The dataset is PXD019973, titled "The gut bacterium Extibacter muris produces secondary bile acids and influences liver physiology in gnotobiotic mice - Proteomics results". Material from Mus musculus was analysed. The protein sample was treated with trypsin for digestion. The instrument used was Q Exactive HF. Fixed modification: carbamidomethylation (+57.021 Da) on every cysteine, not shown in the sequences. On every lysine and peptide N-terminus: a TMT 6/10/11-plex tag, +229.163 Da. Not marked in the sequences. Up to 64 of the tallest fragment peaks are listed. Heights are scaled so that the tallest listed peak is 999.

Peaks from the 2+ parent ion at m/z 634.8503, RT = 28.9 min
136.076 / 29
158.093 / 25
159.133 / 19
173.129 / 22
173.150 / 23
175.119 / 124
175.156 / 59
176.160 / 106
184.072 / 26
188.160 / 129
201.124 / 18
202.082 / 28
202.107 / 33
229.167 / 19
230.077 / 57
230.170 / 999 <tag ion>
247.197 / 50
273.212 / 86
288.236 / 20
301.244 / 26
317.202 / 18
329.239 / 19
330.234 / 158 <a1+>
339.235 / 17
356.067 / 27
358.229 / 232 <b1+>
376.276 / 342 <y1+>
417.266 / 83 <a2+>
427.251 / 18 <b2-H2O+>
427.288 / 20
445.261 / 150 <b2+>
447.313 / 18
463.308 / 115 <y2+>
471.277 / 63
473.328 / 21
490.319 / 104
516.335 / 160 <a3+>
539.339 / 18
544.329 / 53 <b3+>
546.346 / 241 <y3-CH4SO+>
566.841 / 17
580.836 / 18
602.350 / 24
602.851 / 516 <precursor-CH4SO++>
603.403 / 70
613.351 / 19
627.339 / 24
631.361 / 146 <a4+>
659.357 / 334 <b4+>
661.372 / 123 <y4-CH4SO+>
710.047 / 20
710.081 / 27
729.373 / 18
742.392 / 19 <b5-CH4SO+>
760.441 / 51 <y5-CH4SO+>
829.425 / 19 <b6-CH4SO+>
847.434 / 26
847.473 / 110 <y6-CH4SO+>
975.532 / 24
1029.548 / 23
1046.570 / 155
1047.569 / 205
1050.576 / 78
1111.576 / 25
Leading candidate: QSVDM[+15.9949]SK (high)
Modifications: oxidation on M5
Chemical formula: C47[13C]8H95N11[15N]2O18S
Calculated monoisotopic mass: 1267.6848 Da
Bond coverage: 6 of 6
Protein match: Adrenodoxin, mitochondrial (Fdx1, P46656)
Taxon: Mus musculus
Precursor neutral mass: 1267.686 Da
Residues whose order the peaks leave open: none